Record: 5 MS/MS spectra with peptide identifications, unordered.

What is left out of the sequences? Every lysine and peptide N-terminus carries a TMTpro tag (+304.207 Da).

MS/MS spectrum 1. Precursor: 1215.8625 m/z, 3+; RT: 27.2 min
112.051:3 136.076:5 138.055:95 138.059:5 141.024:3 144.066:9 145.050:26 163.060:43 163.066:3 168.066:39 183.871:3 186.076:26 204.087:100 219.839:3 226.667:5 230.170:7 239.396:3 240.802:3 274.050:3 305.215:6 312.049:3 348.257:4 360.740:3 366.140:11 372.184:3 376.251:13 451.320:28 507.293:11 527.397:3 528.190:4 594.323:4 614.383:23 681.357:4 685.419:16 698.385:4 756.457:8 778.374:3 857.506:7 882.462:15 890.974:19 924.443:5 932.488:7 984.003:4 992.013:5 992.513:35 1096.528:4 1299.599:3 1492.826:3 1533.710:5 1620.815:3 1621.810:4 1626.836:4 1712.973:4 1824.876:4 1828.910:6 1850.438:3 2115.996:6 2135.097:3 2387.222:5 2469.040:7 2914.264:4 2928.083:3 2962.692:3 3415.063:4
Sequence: AMSSN[Glycan:HexNAc2Hex9]ETAAYK
Conf.: 0.90
Molecular formula: C134[13C]14H243N17[15N]4O80S
Calculated monoisotopic mass: 3644.5664 Da
Mass error: -0.2 ppm
Backbone bonds with an ion: 9 of 10
Protein match: Dolichyl-diphosphooligosaccharide--protein glycosyltransferase subunit STT3B (STT3B, Q8TCJ2)
Location: 637-647
Precursor neutral mass: 3644.566 Da
Peak assignments:
112.051 3 unassigned
136.076 5 immonium Y
138.055 95 oxonium HexNAc fragment
138.059 5 unassigned
141.024 3 unassigned
144.066 9 oxonium HexNAc fragment
145.050 26 unassigned
163.060 43 unassigned
163.066 3 unassigned
168.066 39 oxonium HexNAc-2H2O
183.871 3 unassigned
186.076 26 oxonium HexNAc-H2O
204.087 100 oxonium HexNAc
219.839 3 unassigned
226.667 5 unassigned
230.170 7 unassigned
239.396 3 unassigned
240.802 3 unassigned
274.050 3 unassigned
305.215 6 whole tag
312.049 3 unassigned
348.257 4 a1
360.740 3 unassigned
366.140 11 oxonium HexHexNAc
372.184 3 unassigned
376.251 13 b1
451.320 28 y1
507.293 11 b2
527.397 3 unassigned
528.190 4 oxonium Hex2HexNAc
594.323 4 b3
614.383 23 y2
681.357 4 b4
685.419 16 y3
698.385 4 unassigned
756.457 8 y4
778.374 3 b5-NH3
857.506 7 y5
882.462 15 unassigned
890.974 19 Y0^2
924.443 5 b6
932.488 7 unassigned
984.003 4 unassigned
992.013 5 unassigned
992.513 35 Y1^2
1096.528 4 b8
1299.599 3 unassigned
1492.826 3 unassigned
1533.710 5 unassigned
1620.815 3 unassigned
1621.810 4 unassigned
1626.836 4 unassigned
1712.973 4 unassigned
1824.876 4 unassigned
1828.910 6 unassigned
1850.438 3 unassigned
2115.996 6 unassigned
2135.097 3 unassigned
2387.222 5 unassigned
2469.040 7 unassigned
2914.264 4 unassigned
2928.083 3 unassigned
2962.692 3 unassigned
3415.063 4 unassigned

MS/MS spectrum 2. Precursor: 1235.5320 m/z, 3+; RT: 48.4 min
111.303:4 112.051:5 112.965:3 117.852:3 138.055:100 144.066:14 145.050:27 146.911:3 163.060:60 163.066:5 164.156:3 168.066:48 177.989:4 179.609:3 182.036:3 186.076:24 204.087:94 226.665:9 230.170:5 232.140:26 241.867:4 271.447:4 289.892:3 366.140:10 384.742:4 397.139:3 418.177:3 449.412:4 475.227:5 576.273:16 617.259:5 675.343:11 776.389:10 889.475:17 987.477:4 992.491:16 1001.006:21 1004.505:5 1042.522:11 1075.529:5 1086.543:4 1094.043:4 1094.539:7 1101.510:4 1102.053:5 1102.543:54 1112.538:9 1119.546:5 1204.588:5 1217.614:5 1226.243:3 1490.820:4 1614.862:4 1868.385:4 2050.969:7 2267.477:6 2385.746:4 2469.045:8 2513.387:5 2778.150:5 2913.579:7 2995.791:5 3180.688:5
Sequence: N[Glycan:HexNAc2Hex8]MSFVNDLTVTQDGR with an M+1 precursor
Conf.: 0.90
Molecular formula: C142[13C]7H244N24[15N]2O79S
Calculated monoisotopic mass: 3702.5771 Da
Backbone bonds with an ion: 8 of 14
Protein match: Adipocyte plasma membrane-associated protein (APMAP, Q9HDC9)
Location: 196-210
Precursor neutral mass: 3703.574 Da (M+1 peak)
Peak assignments:
111.303 4 unassigned
112.051 5 unassigned
112.965 3 unassigned
117.852 3 unassigned
138.055 100 oxonium HexNAc fragment
144.066 14 oxonium HexNAc fragment
145.050 27 unassigned
146.911 3 unassigned
163.060 60 unassigned
163.066 5 unassigned
164.156 3 unassigned
168.066 48 oxonium HexNAc-2H2O
177.989 4 unassigned
179.609 3 unassigned
182.036 3 unassigned
186.076 24 oxonium HexNAc-H2O
204.087 94 oxonium HexNAc
226.665 9 unassigned
230.170 5 unassigned
232.140 26 y2
241.867 4 unassigned
271.447 4 unassigned
289.892 3 unassigned
366.140 10 oxonium HexHexNAc
384.742 4 unassigned
397.139 3 unassigned
418.177 3 unassigned
449.412 4 unassigned
475.227 5 y4
576.273 16 y5
617.259 5 unassigned
675.343 11 y6
776.389 10 y7
889.475 17 y8
987.477 4 y9-NH3
992.491 16 unassigned
1001.006 21 Y0^2
1004.505 5 y9
1042.522 11 unassigned
1075.529 5 unassigned
1086.543 4 unassigned
1094.043 4 unassigned
1094.539 7 unassigned
1101.510 4 y10-NH3
1102.053 5 unassigned
1102.543 54 Y1^2
1112.538 9 b7
1119.546 5 unassigned
1204.588 5 unassigned
1217.614 5 y11
1226.243 3 unassigned
1490.820 4 unassigned
1614.862 4 unassigned
1868.385 4 unassigned
2050.969 7 unassigned
2267.477 6 unassigned
2385.746 4 unassigned
2469.045 8 unassigned
2513.387 5 unassigned
2778.150 5 unassigned
2913.579 7 unassigned
2995.791 5 unassigned
3180.688 5 unassigned

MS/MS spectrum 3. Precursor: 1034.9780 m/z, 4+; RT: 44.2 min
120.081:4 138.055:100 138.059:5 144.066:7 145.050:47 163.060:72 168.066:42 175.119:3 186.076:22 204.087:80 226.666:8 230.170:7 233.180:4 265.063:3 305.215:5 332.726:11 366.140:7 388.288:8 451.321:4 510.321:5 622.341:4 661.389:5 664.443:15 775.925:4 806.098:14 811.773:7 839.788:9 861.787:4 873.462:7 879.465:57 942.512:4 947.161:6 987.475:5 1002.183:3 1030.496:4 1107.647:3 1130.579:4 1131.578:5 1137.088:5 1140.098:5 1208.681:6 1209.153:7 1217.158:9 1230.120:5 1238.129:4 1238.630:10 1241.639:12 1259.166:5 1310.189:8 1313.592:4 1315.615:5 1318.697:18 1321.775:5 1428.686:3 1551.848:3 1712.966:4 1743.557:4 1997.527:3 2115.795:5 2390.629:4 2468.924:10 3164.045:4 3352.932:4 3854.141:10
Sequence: N[Glycan:HexNAc2Hex8]MSFVNDLTVTQDGRK with an M+1 precursor
Conf.: 0.90
Molecular formula: C156[13C]14H281N27[15N]4O83S
Calculated monoisotopic mass: 4134.8792 Da
Backbone bonds with an ion: 7 of 15
Protein match: Adipocyte plasma membrane-associated protein (APMAP, Q9HDC9)
Location: 196-211
Precursor neutral mass: 4135.883 Da (M+1 peak)
Peak assignments:
120.081 4 immonium F
138.055 100 oxonium HexNAc fragment
138.059 5 unassigned
144.066 7 oxonium HexNAc fragment
145.050 47 unassigned
163.060 72 unassigned
168.066 42 oxonium HexNAc-2H2O
175.119 3 unassigned
186.076 22 oxonium HexNAc-H2O
204.087 80 oxonium HexNAc
226.666 8 unassigned
230.170 7 unassigned
233.180 4 unassigned
265.063 3 unassigned
305.215 5 whole tag
332.726 11 y3^2
366.140 7 oxonium HexHexNAc
388.288 8 unassigned
451.321 4 y1
510.321 5 unassigned
622.341 4 unassigned
661.389 5 y9^2
664.443 15 y3
775.925 4 y11^2
806.098 14 unassigned
811.773 7 Y0^3
839.788 9 unassigned
861.787 4 unassigned
873.462 7 unassigned
879.465 57 Y1^3
942.512 4 y14^2
947.161 6 Y2^3
987.475 5 unassigned
1002.183 3 unassigned
1030.496 4 unassigned
1107.647 3 y7
1130.579 4 unassigned
1131.578 5 unassigned
1137.088 5 unassigned
1140.098 5 unassigned
1208.681 6 y8
1209.153 7 unassigned
1217.158 9 Y0^2
1230.120 5 unassigned
1238.129 4 unassigned
1238.630 10 unassigned
1241.639 12 unassigned
1259.166 5 unassigned
1310.189 8 unassigned
1313.592 4 unassigned
1315.615 5 unassigned
1318.697 18 Y1^2
1321.775 5 y9
1428.686 3 unassigned
1551.848 3 unassigned
1712.966 4 unassigned
1743.557 4 unassigned
1997.527 3 unassigned
2115.795 5 unassigned
2390.629 4 unassigned
2468.924 10 unassigned
3164.045 4 unassigned
3352.932 4 unassigned
3854.141 10 unassigned

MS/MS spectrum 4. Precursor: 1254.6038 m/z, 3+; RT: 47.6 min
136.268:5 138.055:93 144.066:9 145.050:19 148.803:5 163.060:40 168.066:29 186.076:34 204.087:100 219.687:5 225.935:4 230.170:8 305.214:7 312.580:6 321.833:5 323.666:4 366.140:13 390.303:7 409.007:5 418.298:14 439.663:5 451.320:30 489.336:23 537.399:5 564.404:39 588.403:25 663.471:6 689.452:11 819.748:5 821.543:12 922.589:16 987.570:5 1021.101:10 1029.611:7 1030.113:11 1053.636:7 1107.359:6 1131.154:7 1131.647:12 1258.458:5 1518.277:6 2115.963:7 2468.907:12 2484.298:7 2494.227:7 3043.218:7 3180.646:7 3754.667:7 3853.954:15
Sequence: LAVTN[Glycan:HexNAc2Hex8]TTMTGTVLK with an M+1 precursor
Conf.: 0.90
Molecular formula: C142[13C]14H268N20[15N]4O77S
Calculated monoisotopic mass: 3759.7865 Da
Backbone bonds with an ion: 10 of 13
Protein match: Stromal interaction molecule 1 (STIM1, Q13586)
Location: 167-180
Precursor neutral mass: 3760.790 Da (M+1 peak)
Peak assignments:
136.268 5 unassigned
138.055 93 oxonium HexNAc fragment
144.066 9 oxonium HexNAc fragment
145.050 19 unassigned
148.803 5 unassigned
163.060 40 unassigned
168.066 29 oxonium HexNAc-2H2O
186.076 34 oxonium HexNAc-H2O
204.087 100 oxonium HexNAc
219.687 5 unassigned
225.935 4 unassigned
230.170 8 unassigned
305.214 7 whole tag
312.580 6 unassigned
321.833 5 unassigned
323.666 4 unassigned
366.140 13 oxonium HexHexNAc
390.303 7 a1
409.007 5 unassigned
418.298 14 b1
439.663 5 unassigned
451.320 30 y1
489.336 23 b2
537.399 5 unassigned
564.404 39 y2
588.403 25 b3
663.471 6 y3
689.452 11 b4
819.748 5 unassigned
821.543 12 y5
922.589 16 y6
987.570 5 b7-H2O
1021.101 10 unassigned
1029.611 7 Y0^2
1030.113 11 Y0^2 isotope
1053.636 7 y7
1107.359 6 unassigned
1131.154 7 Y1^2
1131.647 12 Y1^2 isotope
1258.458 5 unassigned
1518.277 6 unassigned
2115.963 7 unassigned
2468.907 12 unassigned
2484.298 7 unassigned
2494.227 7 unassigned
3043.218 7 unassigned
3180.646 7 unassigned
3754.667 7 unassigned
3853.954 15 unassigned

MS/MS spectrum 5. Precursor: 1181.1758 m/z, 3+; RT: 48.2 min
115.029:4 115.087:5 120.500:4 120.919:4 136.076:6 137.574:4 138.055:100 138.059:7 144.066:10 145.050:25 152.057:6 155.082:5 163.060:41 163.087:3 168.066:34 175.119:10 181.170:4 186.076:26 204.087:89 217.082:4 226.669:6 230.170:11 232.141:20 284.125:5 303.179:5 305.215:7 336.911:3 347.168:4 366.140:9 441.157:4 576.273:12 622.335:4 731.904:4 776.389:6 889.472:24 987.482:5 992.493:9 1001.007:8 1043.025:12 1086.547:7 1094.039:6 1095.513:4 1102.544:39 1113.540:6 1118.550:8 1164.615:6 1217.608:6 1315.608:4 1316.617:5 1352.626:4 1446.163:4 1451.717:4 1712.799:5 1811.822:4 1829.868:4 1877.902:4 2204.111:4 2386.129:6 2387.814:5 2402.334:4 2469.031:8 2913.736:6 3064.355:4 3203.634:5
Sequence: N[Glycan:HexNAc2Hex7]MSFVNDLTVTQDGR
Conf.: 0.90
Molecular formula: C136[13C]7H234N24[15N]2O74S
Calculated monoisotopic mass: 3540.5243 Da
Mass error: -5.3 ppm
Backbone bonds with an ion: 9 of 14
Protein match: Adipocyte plasma membrane-associated protein (APMAP, Q9HDC9)
Location: 196-210
Precursor neutral mass: 3540.506 Da
Peak assignments:
115.029 4 unassigned
115.087 5 unassigned
120.500 4 unassigned
120.919 4 unassigned
136.076 6 unassigned
137.574 4 unassigned
138.055 100 oxonium HexNAc fragment
138.059 7 unassigned
144.066 10 oxonium HexNAc fragment
145.050 25 unassigned
152.057 6 unassigned
155.082 5 unassigned
163.060 41 unassigned
163.087 3 unassigned
168.066 34 oxonium HexNAc-2H2O
175.119 10 y1
181.170 4 unassigned
186.076 26 oxonium HexNAc-H2O
204.087 89 oxonium HexNAc
217.082 4 unassigned
226.669 6 unassigned
230.170 11 unassigned
232.141 20 y2
284.125 5 unassigned
303.179 5 unassigned
305.215 7 whole tag
336.911 3 unassigned
347.168 4 y3
366.140 9 oxonium HexHexNAc
441.157 4 unassigned
576.273 12 y5
622.335 4 unassigned
731.904 4 unassigned
776.389 6 y7
889.472 24 y8
987.482 5 y9-NH3
992.493 9 unassigned
1001.007 8 Y0^2
1043.025 12 unassigned
1086.547 7 unassigned
1094.039 6 unassigned
1095.513 4 b7-NH3
1102.544 39 Y1^2
1113.540 6 unassigned
1118.550 8 y10
1164.615 6 unassigned
1217.608 6 y11
1315.608 4 unassigned
1316.617 5 unassigned
1352.626 4 unassigned
1446.163 4 unassigned
1451.717 4 y13
1712.799 5 unassigned
1811.822 4 unassigned
1829.868 4 unassigned
1877.902 4 unassigned
2204.111 4 Y1
2386.129 6 unassigned
2387.814 5 unassigned
2402.334 4 unassigned
2469.031 8 unassigned
2913.736 6 unassigned
3064.355 4 unassigned
3203.634 5 unassigned

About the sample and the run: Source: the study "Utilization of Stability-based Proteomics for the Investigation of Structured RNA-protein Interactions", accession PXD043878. Source organism: Homo sapiens. Conditions of this sample: strain: LNCaP; material: nuclear lysate. The digesting enzyme was trypsin. Data were collected with HCD fragmentation on Orbitrap Exploris 480.